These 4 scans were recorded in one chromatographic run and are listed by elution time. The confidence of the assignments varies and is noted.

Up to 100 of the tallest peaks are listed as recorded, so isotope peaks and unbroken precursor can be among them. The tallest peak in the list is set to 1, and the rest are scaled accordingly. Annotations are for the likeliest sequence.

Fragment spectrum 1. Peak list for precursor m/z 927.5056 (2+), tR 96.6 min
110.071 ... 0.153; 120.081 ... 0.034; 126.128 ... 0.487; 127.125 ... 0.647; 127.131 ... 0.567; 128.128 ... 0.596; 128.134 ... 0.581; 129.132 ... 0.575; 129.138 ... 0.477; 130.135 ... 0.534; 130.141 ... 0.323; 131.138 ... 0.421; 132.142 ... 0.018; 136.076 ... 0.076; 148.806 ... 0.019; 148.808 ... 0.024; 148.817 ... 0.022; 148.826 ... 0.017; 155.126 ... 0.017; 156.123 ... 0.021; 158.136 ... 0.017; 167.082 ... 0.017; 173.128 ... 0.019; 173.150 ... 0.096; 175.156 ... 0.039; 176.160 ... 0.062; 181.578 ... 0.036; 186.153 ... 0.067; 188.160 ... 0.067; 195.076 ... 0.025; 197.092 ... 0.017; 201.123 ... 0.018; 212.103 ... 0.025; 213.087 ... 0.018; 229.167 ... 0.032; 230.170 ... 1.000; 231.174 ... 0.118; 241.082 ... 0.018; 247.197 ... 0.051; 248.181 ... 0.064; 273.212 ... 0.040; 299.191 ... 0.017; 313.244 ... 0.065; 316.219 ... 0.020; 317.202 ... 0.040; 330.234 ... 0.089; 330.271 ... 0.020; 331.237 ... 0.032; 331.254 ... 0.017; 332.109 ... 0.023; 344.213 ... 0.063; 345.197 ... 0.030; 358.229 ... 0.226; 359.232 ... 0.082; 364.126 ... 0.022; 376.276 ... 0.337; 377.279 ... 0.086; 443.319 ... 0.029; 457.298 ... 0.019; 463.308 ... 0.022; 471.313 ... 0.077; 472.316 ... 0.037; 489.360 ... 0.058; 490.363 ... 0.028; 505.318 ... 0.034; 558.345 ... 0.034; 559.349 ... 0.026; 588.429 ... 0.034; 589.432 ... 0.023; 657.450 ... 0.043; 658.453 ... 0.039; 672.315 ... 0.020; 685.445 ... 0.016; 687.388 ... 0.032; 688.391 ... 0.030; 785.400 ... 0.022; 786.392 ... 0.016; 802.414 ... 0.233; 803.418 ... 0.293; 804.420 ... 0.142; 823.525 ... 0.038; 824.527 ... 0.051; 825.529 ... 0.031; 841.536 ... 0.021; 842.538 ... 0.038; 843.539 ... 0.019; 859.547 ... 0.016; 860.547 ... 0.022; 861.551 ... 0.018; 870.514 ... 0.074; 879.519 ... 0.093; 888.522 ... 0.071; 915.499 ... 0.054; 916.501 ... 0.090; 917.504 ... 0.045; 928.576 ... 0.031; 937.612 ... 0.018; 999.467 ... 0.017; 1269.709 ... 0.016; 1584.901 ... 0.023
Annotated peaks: [(376.276, "y1"), (489.360, "y2"), (588.429, "y3"), (358.229, "b1"), (471.313, "b2"), (558.345, "b3"), (687.388, "b4"), (802.414, "b5"), (915.499, "b6"), (657.450, "y4-98"), (841.536, "y6-98"), (330.234, "a1"), (443.319, "a2"), (332.109, "int(SED)"), (230.170, "cleaved tag"), (126.128, "reporter"), (127.125, "reporter"), (127.131, "reporter"), (128.128, "reporter"), (128.134, "reporter"), (129.132, "reporter"), (129.138, "reporter"), (130.135, "reporter"), (130.141, "reporter"), (131.138, "reporter"), (132.142, "reporter+i"), (231.174, "cleaved tag+i"), (331.237, "a1+i"), (359.232, "b1+i"), (377.279, "y1+i"), (472.316, "b2+i"), (490.363, "y2+i"), (559.349, "b3+i"), (589.432, "y3+i")]
Rank 1: (tmt)-QISEDIPSS(ph)VIK(tmt)
Confidence: fairly confident
Other contenders: (tmt)-QISEDIPS(ph)SVIK(tmt) - doubtful
The peaks do not settle the modification site.
Intensity explained: 74%
Bonds covered: 9 of 11
From protein: Uncharacterized protein (PF3D7_1207000, Q8I5X5)
Taxon: Plasmodium falciparum
Measured neutral mass: 1852.997 Da

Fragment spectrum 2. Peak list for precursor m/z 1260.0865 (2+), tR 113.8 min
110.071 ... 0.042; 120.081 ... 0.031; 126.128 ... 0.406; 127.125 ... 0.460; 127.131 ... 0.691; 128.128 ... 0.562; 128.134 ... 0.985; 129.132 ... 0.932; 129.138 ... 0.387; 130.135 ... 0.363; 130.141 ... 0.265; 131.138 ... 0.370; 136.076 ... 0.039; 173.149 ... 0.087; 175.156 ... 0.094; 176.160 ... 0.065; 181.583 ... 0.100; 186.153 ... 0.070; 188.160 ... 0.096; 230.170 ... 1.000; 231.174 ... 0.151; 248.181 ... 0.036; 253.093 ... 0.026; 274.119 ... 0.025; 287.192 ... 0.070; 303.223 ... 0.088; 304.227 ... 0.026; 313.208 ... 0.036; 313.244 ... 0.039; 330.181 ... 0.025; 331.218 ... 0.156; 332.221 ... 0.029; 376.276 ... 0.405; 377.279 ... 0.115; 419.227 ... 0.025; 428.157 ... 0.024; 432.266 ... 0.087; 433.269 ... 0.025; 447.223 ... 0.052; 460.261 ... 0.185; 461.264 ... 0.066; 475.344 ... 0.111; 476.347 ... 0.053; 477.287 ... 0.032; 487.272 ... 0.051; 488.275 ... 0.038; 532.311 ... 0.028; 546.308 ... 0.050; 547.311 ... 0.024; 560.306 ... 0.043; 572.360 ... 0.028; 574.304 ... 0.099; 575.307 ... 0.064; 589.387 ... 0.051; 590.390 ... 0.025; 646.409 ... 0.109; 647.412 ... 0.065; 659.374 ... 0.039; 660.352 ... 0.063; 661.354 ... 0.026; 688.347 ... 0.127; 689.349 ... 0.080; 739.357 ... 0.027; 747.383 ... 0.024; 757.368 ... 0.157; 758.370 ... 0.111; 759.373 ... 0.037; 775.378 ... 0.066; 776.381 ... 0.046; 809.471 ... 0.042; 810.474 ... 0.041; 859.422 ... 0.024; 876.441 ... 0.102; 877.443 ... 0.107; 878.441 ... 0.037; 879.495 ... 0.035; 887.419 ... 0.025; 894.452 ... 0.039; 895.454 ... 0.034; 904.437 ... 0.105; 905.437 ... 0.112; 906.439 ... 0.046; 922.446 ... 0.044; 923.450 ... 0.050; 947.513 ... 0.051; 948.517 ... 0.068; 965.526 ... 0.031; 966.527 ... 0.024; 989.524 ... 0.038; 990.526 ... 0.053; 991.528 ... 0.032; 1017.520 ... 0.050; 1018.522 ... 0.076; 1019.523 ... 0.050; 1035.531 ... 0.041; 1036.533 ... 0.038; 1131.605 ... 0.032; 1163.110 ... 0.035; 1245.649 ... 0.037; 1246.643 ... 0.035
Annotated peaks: [(376.276, "y1"), (475.344, "y2"), (589.387, "y3"), (646.409, "y4"), (809.471, "y5"), (331.218, "b1"), (460.261, "b2"), (574.304, "b3"), (688.347, "b4"), (775.378, "b5"), (922.446, "b6"), (1035.531, "b7"), (572.360, "y3-17"), (757.368, "b5-18"), (904.437, "b6-18"), (1017.520, "b7-18"), (303.223, "a1"), (432.266, "a2"), (546.308, "a3"), (660.352, "a4"), (747.383, "a5"), (894.452, "a6"), (120.081, "Imm-F"), (136.076, "Imm-Y"), (230.170, "cleaved tag"), (126.128, "reporter"), (127.125, "reporter"), (127.131, "reporter"), (128.128, "reporter"), (128.134, "reporter"), (129.132, "reporter"), (129.138, "reporter"), (130.135, "reporter"), (130.141, "reporter"), (131.138, "reporter"), (231.174, "cleaved tag+i"), (304.227, "a1+i"), (332.221, "b1+i"), (377.279, "y1+i"), (433.269, "a2+i"), (461.264, "b2+i"), (476.347, "y2+i"), (547.311, "a3+i"), (575.307, "b3+i"), (590.390, "y3+i"), (647.412, "y4+i"), (661.354, "a4+i"), (689.349, "b4+i"), (758.370, "b5-18+i"), (759.373, "b5-18+2i"), (776.381, "b5+i"), (810.474, "y5+i"), (895.454, "a6+i"), (905.437, "b6-18+i"), (906.439, "b6-18+2i"), (923.450, "b6+i"), (1036.533, "b7+i")]
Rank 1: (tmt)-TENNSFLLNNS(ph)S(ph)YGNVK(tmt)
Confidence: fairly confident
Other contenders: (tmt)-TENNS(ph)FLLNNSS(ph)YGNVK(tmt) - doubtful
The peaks do not settle the modification site.
Intensity explained: 83%
Bonds covered: 12 of 16
From protein: Kelch protein K13 (PF3D7_1343700, Q8IDQ2)
Taxon: Plasmodium falciparum
Measured neutral mass: 2518.158 Da

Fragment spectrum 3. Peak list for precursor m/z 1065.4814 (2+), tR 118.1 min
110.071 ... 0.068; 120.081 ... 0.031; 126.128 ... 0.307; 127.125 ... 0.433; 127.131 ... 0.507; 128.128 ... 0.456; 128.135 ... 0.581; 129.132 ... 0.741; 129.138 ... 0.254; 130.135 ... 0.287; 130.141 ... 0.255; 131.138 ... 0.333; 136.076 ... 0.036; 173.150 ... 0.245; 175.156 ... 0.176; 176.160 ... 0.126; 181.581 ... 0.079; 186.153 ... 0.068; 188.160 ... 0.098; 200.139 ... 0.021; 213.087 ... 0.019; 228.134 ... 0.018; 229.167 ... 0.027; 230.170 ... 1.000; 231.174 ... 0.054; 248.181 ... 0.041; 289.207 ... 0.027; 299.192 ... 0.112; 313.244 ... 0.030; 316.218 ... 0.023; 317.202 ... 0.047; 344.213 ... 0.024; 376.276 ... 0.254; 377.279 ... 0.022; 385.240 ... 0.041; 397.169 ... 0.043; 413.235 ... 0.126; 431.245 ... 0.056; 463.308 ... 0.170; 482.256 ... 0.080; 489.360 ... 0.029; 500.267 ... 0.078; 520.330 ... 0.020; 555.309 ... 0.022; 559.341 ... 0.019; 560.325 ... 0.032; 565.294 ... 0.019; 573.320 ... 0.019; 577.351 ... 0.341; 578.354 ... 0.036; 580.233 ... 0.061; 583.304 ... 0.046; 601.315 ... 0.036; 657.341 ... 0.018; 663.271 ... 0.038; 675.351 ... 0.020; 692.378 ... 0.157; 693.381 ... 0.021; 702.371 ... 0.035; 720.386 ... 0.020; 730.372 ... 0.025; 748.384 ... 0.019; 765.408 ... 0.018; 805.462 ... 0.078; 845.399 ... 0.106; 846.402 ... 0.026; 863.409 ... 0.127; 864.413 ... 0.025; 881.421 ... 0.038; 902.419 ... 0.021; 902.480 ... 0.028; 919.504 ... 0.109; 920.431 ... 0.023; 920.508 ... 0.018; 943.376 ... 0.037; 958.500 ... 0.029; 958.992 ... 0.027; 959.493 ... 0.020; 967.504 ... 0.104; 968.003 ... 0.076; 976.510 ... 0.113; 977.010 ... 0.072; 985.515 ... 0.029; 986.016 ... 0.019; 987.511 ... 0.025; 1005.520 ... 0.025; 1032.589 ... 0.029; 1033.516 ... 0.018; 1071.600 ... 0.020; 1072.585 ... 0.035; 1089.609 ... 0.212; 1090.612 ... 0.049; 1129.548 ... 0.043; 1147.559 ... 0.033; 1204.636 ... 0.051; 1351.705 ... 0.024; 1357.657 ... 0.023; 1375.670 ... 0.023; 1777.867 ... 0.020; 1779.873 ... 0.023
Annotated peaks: [(376.276, "y1"), (463.308, "y2"), (577.351, "y3"), (692.378, "y4"), (805.462, "y5"), (919.504, "y6"), (1032.589, "y7"), (1089.609, "y8"), (1204.636, "y9"), (1351.705, "y10"), (397.169, "b1"), (559.341, "y3-18"), (560.325, "y3-17"), (675.351, "y4-17"), (902.480, "y6-17"), (1071.600, "y8-18"), (1072.585, "y8-17"), (413.235, "b2-98"), (580.233, "b3-98"), (943.376, "b6-98"), (120.081, "Imm-F"), (230.170, "cleaved tag"), (126.128, "reporter"), (127.125, "reporter"), (127.131, "reporter"), (128.128, "reporter"), (128.135, "reporter"), (129.132, "reporter"), (129.138, "reporter"), (130.135, "reporter"), (130.141, "reporter"), (131.138, "reporter"), (231.174, "cleaved tag+i"), (377.279, "y1+i"), (578.354, "y3+i"), (693.381, "y4+i"), (920.508, "y6+i"), (1090.612, "y8+i")]
Rank 1: (tmt)-S(ph)NS(ph)TFDGLNIDNSK(tmt)
Confidence: leaning
Other contenders: (tmt)-S(ph)NST(ph)FDGLNIDNSK(tmt) - doubtful
The peaks do not settle the modification site.
From protein: Plasmepsin II (PMII, Q8I6V3)
Taxon: Plasmodium falciparum
Measured neutral mass: 2128.948 Da

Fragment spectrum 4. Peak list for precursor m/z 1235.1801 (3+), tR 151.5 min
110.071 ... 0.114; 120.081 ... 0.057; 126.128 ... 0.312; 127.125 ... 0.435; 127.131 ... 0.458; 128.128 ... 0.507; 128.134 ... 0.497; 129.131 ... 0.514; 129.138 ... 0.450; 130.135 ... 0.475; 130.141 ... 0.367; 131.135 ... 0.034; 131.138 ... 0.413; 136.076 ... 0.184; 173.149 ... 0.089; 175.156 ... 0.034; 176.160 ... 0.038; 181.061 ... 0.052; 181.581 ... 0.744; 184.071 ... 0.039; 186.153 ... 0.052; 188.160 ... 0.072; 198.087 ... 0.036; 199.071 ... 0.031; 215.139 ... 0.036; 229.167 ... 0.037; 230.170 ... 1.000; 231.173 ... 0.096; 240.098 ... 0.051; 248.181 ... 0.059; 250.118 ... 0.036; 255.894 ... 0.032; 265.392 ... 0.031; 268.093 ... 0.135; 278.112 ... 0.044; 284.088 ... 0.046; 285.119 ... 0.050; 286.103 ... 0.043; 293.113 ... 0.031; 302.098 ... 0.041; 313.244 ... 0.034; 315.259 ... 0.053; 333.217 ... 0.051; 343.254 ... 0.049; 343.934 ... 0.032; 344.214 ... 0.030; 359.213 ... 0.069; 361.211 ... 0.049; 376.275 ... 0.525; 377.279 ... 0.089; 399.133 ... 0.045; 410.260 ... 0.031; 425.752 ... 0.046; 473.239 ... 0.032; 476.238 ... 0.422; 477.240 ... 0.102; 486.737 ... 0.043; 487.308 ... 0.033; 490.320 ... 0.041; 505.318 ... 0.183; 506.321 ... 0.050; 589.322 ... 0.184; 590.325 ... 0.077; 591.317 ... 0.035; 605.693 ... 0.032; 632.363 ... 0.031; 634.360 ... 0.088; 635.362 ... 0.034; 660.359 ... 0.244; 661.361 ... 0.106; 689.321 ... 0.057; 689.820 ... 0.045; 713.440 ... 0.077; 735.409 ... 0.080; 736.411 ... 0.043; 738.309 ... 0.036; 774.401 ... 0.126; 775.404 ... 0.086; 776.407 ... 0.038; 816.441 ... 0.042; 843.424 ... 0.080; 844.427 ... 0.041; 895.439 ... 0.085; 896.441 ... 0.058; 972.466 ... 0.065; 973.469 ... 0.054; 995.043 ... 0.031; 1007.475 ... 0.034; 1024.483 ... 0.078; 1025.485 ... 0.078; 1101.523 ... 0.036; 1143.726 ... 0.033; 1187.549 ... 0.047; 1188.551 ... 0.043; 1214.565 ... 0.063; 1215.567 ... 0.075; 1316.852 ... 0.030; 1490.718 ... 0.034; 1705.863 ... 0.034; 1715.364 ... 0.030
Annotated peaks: [(376.275, "y1"), (505.318, "y2"), (634.360, "y3"), (735.409, "y4"), (895.439, "y5"), (1024.483, "y6"), (1187.549, "y7"), (361.211, "b1"), (476.238, "b2"), (589.322, "b3"), (660.359, "b4"), (774.401, "b5"), (487.308, "y2-18"), (843.424, "b6-98"), (972.466, "b7-98"), (1214.565, "b9-98"), (1490.718, "b11-98"), (333.217, "a1"), (632.363, "a4"), (284.088, "int(EGD-18)"), (302.098, "int(EGD)"), (136.076, "Imm-Y"), (230.170, "cleaved tag"), (126.128, "reporter"), (127.125, "reporter"), (127.131, "reporter"), (128.128, "reporter"), (128.134, "reporter"), (129.131, "reporter"), (129.138, "reporter"), (130.135, "reporter"), (130.141, "reporter"), (131.135, "reporter"), (131.138, "reporter"), (231.173, "cleaved tag+i"), (377.279, "y1+i"), (477.240, "b2+i"), (506.321, "y2+i"), (590.325, "b3+i"), (635.362, "y3+i"), (661.361, "b4+i"), (736.411, "y4+i"), (775.404, "b5+i"), (776.407, "b5+2i"), (844.427, "b6-98+i"), (896.441, "y5+i"), (973.469, "b7-98+i"), (1025.485, "y6+i"), (1188.551, "y7+i"), (1215.567, "b9-98+i")]
Rank 1: (tmt)-MDLANS(ph)EQNYLEGDLTS(ph)DMYEC(cam)TEEK(tmt)
Confidence: tentative
Other contenders: (tmt)-MDLANS(ph)EQNYLEGDLT(ph)SDMYEC(cam)TEEK(tmt) - tentative
The peaks do not settle the modification site.
From protein: Uncharacterized protein (PF3D7_0407700, Q9U0K9)
Taxon: Plasmodium falciparum
Measured neutral mass: 3702.518 Da

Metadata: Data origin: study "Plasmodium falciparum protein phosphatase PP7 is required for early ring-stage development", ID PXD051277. The sample was sourced from Plasmodium falciparum 3D7. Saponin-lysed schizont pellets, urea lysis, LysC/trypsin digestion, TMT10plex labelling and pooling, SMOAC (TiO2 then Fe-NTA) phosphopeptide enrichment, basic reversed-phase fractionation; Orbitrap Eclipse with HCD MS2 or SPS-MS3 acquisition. Sample conditions: strain: 3D7 DiCre PP7-HA:loxP; material: schizonts (saponin-lysed parasite pellet); medium: RPMI 1640 with Albumax II in human erythrocytes; extract: SMOAC phosphopeptide enrichment, basic reversed-phase fractionation; tmt channels: vehicle (DMSO) vs rapamycin-induced PP7 disruption, 5 each; fraction: fraction 4. Cleavage enzyme: trypsin. Data were collected with HCD fragmentation on Orbitrap Eclipse.